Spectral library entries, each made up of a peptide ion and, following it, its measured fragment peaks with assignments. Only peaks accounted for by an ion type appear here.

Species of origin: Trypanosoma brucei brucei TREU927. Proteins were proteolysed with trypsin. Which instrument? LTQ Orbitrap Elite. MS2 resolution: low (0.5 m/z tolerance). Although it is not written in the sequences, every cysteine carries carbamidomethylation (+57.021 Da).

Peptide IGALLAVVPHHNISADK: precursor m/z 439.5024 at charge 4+
[242.1,15] <b3>
[355.3,9] <b4>
[373.4,10] <y10^3+>
[418.0,11] <b9^2+>
[420.3,2] <y4>
[505.6,11] <y14^3+>
[509.9,100] <y9^2+>
[529.2,14] <y15^3+>
[548.1,27] <y16^3+>
[559.5,29] <y10^2+>
[635.5,21] <y12-H2O^2+>
[638.4,14] <b7>
[639.5,3] <b7 M+1>
[644.7,15] <y12^2+>
[701.0,11] <y13^2+>
ID confidence: near certain